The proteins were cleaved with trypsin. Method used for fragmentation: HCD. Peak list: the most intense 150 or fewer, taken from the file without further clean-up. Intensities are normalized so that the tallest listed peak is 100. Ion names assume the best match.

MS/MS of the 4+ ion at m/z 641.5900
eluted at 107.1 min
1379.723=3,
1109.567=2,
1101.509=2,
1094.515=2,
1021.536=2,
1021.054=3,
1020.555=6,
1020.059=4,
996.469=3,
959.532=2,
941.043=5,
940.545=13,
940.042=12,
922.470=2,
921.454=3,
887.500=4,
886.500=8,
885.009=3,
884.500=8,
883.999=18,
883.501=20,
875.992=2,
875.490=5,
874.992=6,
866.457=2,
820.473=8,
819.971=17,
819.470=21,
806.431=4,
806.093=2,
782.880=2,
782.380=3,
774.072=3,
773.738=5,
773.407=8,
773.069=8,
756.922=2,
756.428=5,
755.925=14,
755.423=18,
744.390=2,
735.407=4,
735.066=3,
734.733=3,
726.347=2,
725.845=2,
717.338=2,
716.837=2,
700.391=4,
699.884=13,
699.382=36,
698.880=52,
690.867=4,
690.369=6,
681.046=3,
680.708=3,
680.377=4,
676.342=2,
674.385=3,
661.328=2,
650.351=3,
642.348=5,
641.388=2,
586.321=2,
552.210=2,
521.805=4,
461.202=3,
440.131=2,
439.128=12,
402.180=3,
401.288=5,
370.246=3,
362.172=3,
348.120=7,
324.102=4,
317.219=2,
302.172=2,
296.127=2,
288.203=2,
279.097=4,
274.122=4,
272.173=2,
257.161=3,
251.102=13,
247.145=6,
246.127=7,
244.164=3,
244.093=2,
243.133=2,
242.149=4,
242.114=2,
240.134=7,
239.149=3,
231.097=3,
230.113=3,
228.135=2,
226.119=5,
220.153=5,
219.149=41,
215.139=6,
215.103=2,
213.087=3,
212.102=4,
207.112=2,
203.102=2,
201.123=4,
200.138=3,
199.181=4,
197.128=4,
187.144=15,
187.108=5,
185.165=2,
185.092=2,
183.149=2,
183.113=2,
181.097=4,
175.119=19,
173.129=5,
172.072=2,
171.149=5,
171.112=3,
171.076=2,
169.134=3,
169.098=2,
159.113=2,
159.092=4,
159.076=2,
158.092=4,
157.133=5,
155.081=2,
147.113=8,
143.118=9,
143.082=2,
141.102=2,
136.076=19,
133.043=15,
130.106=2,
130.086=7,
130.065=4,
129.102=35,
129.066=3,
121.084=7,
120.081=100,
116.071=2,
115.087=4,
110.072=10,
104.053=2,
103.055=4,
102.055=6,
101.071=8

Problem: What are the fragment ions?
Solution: 175.12 [y1 +R], 288.20 [y2 +L], 401.29 [y3 +L], 886.50 [y8], 521.81 [y9^2 +R], 586.32 [y10^2 +E], 650.35 [y11^2 +Q], 698.88 [y12^2 +P], 755.42 [y13^2 +I], 819.47 [y14^2 +K], 883.50 [y15^2 +Q], 940.04 [y16^2 +L], 1020.06 [y17^2 +C[Carbamidomethyl]], 680.38 [y17^3], 734.73 [y18^3 +Y], 773.07 [y19^3 +D], 806.09 [y20^3 +V], 247.15 [b2 +FV], 362.17 [b3 +D], 158.09 [y1-17], 1379.72 [y12-17], 690.37 [y12-17^2], 874.99 [y15-17^2], 219.15 [a2], 159.08 [SA internal], 187.11 [VD-28 internal], 215.10 [VD internal], 215.14 [EL-28 internal], 226.12 [PQ internal], 242.15 [LQ internal], 243.13 [EL internal], 246.13 [C[Carbamidomethyl]L-28 internal], 251.10 [DY-28 internal], 257.16 [QK internal], 274.12 [C[Carbamidomethyl]L internal], 279.10 [DY internal], 324.10 [YC[Carbamidomethyl] internal], 370.25 [LQK internal], 402.18 [C[Carbamidomethyl]LQ internal], 439.13 [DYC[Carbamidomethyl] internal], 552.21 [DYC[Carbamidomethyl]L internal], 101.07 [imm(Q)], 102.06 [imm(E)], 120.08 [imm(F)], 133.04 [imm(C(cam))], 136.08 [imm(Y)], 121.08 [imm(F) isotope], 220.15 [a2 isotope], 440.13 [DYC[Carbamidomethyl] internal isotope], 680.71 [y17^3 isotope], 681.05 [y17^3 2nd isotope], 690.87 [y12-17^2 isotope], 699.38 [y12^2 isotope], 699.88 [y12^2 2nd isotope], 700.39 [y12^2 3rd isotope], 735.07 [y18^3 isotope], 755.93 [y13^2 isotope], 756.43 [y13^2 2nd isotope], 773.41 [y19^3 isotope], 773.74 [y19^3 2nd isotope], 774.07 [y19^3 3rd isotope], 806.43 [y20^3 isotope], 819.97 [y14^2 isotope], 820.47 [y14^2 2nd isotope], 875.49 [y15-17^2 isotope], 875.99 [y15-17^2 2nd isotope], 884.00 [y15^2 isotope], 884.50 [y15^2 2nd isotope], 885.01 [y15^2 3rd isotope], 887.50 [y8 isotope], 940.55 [y16^2 isotope], 941.04 [y16^2 2nd isotope], 1020.56 [y17^2 isotope], 1021.05 [y17^2 2nd isotope]

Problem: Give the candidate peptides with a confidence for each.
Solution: FVDYC[Carbamidomethyl]LQKIPQERPTSAELLR
Confidence: secure, 99%
Not ruled out: -

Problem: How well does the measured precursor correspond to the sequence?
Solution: Calculation gives m/z 641.5889, hence an error of +1.7 ppm.